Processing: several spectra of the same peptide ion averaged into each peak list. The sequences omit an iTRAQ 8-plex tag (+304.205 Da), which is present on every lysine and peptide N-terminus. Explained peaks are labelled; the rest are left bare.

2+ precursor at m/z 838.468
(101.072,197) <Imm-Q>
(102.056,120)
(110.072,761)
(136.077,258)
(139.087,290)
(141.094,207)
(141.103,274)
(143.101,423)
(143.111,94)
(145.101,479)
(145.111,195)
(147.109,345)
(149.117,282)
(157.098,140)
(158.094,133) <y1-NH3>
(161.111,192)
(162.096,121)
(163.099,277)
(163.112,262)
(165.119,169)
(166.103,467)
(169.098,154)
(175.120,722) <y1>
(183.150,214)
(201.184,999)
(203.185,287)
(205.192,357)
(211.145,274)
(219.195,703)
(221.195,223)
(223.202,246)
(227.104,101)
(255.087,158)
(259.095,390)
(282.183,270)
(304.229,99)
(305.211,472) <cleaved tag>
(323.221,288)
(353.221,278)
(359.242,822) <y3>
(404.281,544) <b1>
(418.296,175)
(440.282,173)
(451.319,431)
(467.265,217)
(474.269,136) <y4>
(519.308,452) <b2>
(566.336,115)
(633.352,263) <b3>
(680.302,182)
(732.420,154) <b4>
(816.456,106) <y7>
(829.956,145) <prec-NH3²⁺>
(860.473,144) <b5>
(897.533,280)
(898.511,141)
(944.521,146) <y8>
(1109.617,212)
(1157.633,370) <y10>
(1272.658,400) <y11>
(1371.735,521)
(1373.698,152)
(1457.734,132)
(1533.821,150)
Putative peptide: VDNVQQTLDALR, 0.99
PTMs: only the fixed ones | Monoisotopic mass: 1674.9208 Da | Share of listed intensity explained: 28% | Backbone bonds with an ion: 8 of 11 | Protein match: Peptidoglycan D,D-transpeptidase MrdA (mrdA, P0AD65) | Order not fixed by the main ion series: Q6-L8, A10-L11

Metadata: The material is from Escherichia coli. Ions fragmented via HCD.